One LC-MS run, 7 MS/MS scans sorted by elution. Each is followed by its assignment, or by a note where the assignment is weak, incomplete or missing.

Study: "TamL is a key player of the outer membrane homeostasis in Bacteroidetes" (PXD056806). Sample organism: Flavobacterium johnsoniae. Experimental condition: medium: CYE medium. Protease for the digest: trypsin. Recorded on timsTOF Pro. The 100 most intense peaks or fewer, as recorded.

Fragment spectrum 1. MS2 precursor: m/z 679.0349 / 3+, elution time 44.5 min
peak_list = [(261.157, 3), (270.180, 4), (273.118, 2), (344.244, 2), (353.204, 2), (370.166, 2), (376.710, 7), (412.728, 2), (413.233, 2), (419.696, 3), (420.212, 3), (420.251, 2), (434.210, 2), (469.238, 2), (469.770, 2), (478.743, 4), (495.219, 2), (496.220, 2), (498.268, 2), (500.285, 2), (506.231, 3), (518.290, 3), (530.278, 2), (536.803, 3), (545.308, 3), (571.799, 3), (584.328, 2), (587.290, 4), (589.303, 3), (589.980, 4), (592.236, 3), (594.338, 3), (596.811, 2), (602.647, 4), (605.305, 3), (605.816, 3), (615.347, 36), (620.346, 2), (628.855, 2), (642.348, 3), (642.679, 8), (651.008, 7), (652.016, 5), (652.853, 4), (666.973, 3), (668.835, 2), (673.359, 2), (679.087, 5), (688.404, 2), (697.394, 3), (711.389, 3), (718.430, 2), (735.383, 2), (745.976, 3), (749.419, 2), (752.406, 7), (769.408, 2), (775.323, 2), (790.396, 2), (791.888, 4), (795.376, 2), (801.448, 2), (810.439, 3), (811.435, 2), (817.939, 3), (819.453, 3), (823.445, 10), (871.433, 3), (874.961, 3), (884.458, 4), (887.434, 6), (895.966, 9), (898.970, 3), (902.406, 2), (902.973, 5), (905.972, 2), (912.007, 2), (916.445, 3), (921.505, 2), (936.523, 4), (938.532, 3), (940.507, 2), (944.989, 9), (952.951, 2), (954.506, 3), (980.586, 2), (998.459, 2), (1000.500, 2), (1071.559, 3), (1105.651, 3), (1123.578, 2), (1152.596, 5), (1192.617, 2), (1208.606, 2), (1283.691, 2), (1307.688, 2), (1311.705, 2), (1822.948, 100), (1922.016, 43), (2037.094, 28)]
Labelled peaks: 518.29: y5; 615.35: y6; 752.41: y7; 376.71: y7(2+); 823.45: y8; 936.52: y9; 1311.71: y12; 1822.95: y18; 1922.02: y19; 270.18: b3; 420.21: b9(2+); 1283.69: b13; 642.35: b13(2+); 944.99: b19(2+); 500.29: y5-18; 735.38: y7-17; 711.39: y13-18(2+); 810.44: y16-17(2+); 874.96: y17-17(2+); 902.97: y18-18(2+); 673.36: parent-17(3+); 261.16: internal FI; 273.12: internal SAN; 469.24: internal PSANV
Putative IDs:
- IVGET(-18.01)GGKDFIIAHPSANVK - about even, 55%
- IVGE(-18.01)TGGKDFIIAHPSANVK - less likely, 20%
- IVGETGGKD(-18.01)FIIAHPSANVK - less likely, 10%
Precursor neutral mass: 2034.083 Da

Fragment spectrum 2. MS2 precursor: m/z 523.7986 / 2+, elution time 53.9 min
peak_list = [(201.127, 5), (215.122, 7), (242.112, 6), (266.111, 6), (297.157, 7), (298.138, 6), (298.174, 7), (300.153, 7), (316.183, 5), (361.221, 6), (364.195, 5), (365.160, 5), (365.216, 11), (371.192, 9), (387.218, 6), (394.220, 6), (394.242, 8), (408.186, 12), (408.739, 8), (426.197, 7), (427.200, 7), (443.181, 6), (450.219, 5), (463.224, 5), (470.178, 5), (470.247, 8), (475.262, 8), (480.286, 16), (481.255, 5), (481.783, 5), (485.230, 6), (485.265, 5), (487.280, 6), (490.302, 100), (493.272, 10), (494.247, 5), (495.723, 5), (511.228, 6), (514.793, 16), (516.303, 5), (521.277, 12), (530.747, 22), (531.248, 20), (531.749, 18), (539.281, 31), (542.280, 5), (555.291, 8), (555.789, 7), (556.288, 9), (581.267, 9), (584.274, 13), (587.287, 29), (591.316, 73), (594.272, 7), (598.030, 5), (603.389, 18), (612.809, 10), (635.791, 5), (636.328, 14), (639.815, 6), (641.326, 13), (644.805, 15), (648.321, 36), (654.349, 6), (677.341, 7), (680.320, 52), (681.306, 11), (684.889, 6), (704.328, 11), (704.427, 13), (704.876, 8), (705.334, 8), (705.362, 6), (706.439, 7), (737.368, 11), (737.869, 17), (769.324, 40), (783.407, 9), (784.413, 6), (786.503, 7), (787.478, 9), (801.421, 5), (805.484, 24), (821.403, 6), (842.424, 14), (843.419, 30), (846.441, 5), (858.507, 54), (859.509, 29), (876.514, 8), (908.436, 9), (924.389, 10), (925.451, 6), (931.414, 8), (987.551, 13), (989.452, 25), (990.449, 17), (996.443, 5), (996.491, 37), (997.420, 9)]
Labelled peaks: 490.30: y4; 603.39: y5; 704.43: y6; 805.48: y7; 876.51: y8; 480.29: y9(2+); 242.11: b3; 654.35: b7; 801.42: b8; 787.48: y7-18; 394.24: y7-18(2+); 858.51: y8-18; 426.20: b5-18; 539.28: b6-18; 636.33: b7-18; 783.41: b8-18; 514.79: parent-18(2+); 784.41: b8-18 M+1; 859.51: y8-18 M+1
Putative IDs:
- ST(-18.01)ATTIPFVK - about even, 60%
- S(-18.01)TATTIPFVK - less likely, 20%
- STAT(-18.01)TIPFVK - less likely, 10%
Precursor neutral mass: 1045.583 Da

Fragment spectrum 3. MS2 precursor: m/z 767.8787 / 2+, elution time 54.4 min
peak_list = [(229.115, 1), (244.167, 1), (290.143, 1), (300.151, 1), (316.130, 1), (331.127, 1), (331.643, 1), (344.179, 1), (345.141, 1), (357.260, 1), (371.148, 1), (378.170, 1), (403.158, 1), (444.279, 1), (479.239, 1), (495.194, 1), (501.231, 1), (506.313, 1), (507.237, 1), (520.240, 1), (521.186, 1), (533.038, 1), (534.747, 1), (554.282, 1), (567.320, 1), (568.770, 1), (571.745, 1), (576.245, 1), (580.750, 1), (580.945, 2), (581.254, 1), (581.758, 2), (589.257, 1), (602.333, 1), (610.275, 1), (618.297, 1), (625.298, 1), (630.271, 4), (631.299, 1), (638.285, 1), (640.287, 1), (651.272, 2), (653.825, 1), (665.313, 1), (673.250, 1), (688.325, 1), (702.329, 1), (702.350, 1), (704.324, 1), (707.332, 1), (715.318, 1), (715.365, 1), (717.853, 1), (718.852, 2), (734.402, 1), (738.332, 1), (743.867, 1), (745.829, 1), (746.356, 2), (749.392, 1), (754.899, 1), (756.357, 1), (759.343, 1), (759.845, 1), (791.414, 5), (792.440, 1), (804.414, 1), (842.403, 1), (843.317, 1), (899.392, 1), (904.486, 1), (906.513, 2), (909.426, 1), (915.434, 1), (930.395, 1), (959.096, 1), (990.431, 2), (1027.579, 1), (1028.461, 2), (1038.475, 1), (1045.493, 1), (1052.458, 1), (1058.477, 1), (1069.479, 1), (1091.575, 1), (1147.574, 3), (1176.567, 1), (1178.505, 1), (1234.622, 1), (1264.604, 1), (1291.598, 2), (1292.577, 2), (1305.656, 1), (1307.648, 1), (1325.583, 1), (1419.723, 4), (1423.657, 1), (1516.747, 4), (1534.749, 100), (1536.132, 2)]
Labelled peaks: 244.17: y2; 444.28: y4; 567.32: y10(2+); 1419.72: y13; 673.25: b6; 990.43: b9; 1178.51: b11; 1291.60: b12; 580.75: b11-18(2+); 581.25: b11-17(2+); 1534.75: parent
Putative IDs:
- DGNDRDFLGTSLPK - highly likely, 85%
Formula: C65H103N19O24
Intensity explained: 54%
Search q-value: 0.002
Precursor neutral mass: 1533.743 Da
Residues the ladder does not order: G2-D4, R5-D6, F7-G9, P13-K14

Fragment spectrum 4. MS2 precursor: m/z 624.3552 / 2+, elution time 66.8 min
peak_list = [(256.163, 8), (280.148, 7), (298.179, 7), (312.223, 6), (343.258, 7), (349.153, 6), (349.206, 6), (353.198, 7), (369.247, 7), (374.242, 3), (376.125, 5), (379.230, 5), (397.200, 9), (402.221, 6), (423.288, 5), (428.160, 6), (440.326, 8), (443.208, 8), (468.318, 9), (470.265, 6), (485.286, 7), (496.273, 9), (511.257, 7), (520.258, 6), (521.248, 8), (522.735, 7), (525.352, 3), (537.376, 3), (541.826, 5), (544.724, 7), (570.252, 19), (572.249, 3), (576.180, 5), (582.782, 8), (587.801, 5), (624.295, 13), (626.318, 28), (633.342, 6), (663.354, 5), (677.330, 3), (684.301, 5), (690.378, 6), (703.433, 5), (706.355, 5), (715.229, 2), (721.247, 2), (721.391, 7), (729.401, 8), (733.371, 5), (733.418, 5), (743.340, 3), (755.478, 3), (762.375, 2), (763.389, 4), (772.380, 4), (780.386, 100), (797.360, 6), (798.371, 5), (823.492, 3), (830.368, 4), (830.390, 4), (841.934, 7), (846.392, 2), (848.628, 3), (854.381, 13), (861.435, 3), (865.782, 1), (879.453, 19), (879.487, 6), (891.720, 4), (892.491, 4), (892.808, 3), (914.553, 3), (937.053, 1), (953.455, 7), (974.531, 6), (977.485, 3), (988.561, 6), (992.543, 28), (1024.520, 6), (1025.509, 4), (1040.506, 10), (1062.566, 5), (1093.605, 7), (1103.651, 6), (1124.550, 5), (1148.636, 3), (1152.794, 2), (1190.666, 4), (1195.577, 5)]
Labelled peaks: 570.25: y5; 780.39: y7; 879.45: y8; 992.54: y9; 1148.64: y11; 256.16: b3; 369.25: b4; 468.32: b5; 762.38: y7-18; 861.44: y8-18; 974.53: y9-18; 485.29: b10-18(2+); 541.83: b11-18(2+); 440.33: a5
Putative IDs:
- VGVLVPIHGDLE - more likely than not, 80%
Precursor neutral mass: 1246.696 Da

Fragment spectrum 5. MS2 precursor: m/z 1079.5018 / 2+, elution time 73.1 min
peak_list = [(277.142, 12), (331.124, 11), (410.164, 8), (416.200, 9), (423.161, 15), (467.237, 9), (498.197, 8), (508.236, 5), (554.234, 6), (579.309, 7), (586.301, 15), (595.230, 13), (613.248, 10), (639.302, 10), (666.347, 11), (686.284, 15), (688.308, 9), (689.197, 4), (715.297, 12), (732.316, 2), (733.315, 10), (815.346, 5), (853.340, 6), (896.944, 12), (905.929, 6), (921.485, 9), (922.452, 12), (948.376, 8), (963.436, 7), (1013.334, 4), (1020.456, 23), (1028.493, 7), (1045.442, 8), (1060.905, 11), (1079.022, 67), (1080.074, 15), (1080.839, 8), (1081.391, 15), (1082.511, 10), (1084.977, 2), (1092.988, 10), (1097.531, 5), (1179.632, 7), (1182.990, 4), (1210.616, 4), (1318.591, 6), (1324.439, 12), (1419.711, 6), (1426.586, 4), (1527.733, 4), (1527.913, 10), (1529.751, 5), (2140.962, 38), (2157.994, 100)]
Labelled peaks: 579.31: y5; 1097.53: y9; 1210.62: y10; 1527.73: y13; 331.12: b3; 732.32: b7; 948.38: b9; 1318.59: b12; 905.93: y16-17(2+); 613.25: b6-18; 715.30: b7-17; 815.35: b8-18; 2157.99: parent
Putative IDs:
- ENSQTATTDIQQ(+0.98)NFIGDFK - less likely, 25%
- ENSQTATTDIQ(+0.98)QNFIGDFK - less likely, 25%
- ENSQTATTDIQQN(+0.98)FIGDFK - less likely, 20%
Precursor neutral mass: 2156.989 Da

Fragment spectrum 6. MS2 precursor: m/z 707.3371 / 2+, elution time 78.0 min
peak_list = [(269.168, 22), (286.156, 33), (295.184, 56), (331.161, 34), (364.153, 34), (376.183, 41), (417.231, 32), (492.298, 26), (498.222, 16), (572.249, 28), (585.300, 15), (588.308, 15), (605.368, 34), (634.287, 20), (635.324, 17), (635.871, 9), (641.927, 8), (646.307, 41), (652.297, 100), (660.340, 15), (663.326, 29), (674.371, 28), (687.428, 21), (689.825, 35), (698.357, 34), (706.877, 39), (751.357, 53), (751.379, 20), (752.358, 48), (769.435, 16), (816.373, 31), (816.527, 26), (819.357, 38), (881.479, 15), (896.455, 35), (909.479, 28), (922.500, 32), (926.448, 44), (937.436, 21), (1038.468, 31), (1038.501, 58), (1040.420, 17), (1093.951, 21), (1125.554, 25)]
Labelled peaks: 652.30: y6; 751.36: y7; 937.44: y8; 1038.50: y9; 376.18: b3; 663.33: b5; 634.29: y6-18; 752.36: y7 M+1
Putative IDs:
- DLFTWVN(+0.98)GADFK - about even, 45%
Precursor neutral mass: 1412.660 Da

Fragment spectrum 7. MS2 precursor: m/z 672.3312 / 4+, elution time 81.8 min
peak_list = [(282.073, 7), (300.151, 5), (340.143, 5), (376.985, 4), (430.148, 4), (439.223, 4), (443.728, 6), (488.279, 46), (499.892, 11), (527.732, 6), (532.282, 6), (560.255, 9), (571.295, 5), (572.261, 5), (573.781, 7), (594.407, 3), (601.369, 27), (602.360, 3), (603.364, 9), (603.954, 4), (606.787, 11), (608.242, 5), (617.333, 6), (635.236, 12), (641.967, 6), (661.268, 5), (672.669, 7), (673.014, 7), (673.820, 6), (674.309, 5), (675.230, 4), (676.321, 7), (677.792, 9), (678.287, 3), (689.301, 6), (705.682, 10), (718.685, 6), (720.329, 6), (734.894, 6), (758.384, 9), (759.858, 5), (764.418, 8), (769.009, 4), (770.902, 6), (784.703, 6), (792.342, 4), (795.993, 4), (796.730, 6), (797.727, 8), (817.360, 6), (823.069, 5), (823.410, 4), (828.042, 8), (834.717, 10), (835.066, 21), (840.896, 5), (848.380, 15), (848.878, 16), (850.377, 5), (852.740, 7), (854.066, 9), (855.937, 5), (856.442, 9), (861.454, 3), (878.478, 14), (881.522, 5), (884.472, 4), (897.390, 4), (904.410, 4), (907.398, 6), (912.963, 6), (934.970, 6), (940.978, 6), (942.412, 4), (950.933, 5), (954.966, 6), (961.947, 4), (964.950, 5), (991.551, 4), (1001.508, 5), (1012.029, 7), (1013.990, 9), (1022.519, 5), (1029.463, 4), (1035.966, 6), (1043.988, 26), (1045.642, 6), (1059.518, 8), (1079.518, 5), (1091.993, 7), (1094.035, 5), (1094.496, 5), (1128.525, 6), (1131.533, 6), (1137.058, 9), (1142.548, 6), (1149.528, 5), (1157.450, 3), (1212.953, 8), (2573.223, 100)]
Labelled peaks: 488.28: y4; 601.37: y5; 764.42: y6; 878.48: y7; 991.55: y8; 855.94: y15(2+); 1022.52: y18(2+); 1137.06: y21(2+); 2573.22: y24; 300.15: b3; 572.26: b6; 861.45: y7-17; 1013.99: y18-17(2+); 1128.53: y21-17(2+); 1029.46: b11-18; 856.44: y15(2+) M+1
Putative IDs:
- IADNSAAMTTATPAIIDINYILAER and a calcium ion in place of two protons (+37.947 Da), position not fixed by the fragments - about even, 40%
Precursor neutral mass: 2685.296 Da